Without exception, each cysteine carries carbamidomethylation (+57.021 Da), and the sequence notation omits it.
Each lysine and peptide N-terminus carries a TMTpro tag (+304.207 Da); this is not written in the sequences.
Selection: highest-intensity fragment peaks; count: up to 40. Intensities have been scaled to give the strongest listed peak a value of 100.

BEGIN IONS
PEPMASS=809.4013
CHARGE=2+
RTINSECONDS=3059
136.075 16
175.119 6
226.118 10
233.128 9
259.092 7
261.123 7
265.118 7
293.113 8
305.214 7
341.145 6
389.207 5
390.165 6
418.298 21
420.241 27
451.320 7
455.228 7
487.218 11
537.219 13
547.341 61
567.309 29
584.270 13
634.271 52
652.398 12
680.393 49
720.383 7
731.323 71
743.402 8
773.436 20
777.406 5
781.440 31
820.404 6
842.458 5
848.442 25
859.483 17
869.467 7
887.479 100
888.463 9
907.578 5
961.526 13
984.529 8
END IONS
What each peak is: 537.219: y4, 634.271: y5, 731.323: y6, 418.298: b1, 547.341: b2, 773.436: b4, 887.479: b5, 984.529: b6, 259.092: y2-H2O, 869.467: b5-H2O, 859.483: a5, 233.128: internal-PY-CO, 261.123: internal-PY, 265.118: internal-YE-CO, 293.113: internal-YE, 341.145: internal-PEN, 390.165: internal-PYE, 455.228: internal-PPPY, 487.218: internal-PPYE, 584.270: internal-PPPYE, 136.075: immonium Y, 305.214: intact tag
Call: LEPENPPPYEE
Certainty: 0.99
Modifications: only the fixed ones
Monoisotopic mass: 1616.7895 Da
Error: -0.9 ppm
Share of listed intensity explained: 65%
Cleavages seen: 6 of 10
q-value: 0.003
Taxon: Mus musculus
Residues whose order the peaks leave open: P3-E4, P8-E11

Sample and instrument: The sample under study is from Mus musculus. Recorded for this sample: extract: streptavidin-enriched biotinylated proteins; fraction: fraction 1. The digesting enzyme was trypsin. Fragmentation used: HCD.